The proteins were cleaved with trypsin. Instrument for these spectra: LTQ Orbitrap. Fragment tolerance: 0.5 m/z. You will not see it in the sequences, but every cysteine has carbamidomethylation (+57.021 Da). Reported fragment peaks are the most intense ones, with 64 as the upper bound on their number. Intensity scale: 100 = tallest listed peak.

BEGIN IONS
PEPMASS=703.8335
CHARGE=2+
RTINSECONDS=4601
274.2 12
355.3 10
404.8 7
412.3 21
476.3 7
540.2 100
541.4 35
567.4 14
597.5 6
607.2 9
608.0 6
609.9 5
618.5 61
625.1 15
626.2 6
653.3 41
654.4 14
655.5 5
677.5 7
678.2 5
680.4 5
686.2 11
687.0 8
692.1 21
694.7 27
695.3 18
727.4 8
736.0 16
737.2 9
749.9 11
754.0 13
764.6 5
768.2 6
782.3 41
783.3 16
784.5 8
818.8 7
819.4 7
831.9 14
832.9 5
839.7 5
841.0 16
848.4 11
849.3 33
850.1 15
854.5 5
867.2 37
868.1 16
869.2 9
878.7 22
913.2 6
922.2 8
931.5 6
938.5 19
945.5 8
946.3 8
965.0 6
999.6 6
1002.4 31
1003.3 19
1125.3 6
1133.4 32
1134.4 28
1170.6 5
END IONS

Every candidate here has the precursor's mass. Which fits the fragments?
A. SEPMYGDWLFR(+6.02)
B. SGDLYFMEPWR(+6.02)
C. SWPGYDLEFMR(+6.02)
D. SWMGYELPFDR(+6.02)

D, sequence SWMGYELPFDR(+6.02). Per candidate, the matched b and y ions number 1 for A, 0 for B, 4 for C and 12 for D.

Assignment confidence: confident, 99%
Annotated peaks: {"y4": 540.2, "y4+i": 541.4, "y9(2+)": 567.4, "b5-18": 607.2, "b5": 625.1, "b5+i": 626.2, "y5": 653.3, "y5+i": 654.4, "prec-18(2+)": 694.7, "b6": 754.0, "y6": 782.3, "y6+i": 783.3, "b7-18": 849.3, "b7-18+i": 850.1, "b7": 867.2, "b7+i": 868.1, "y7": 945.5, "y8": 1002.4, "y8+i": 1003.3, "y9": 1133.4, "y9+i": 1134.4}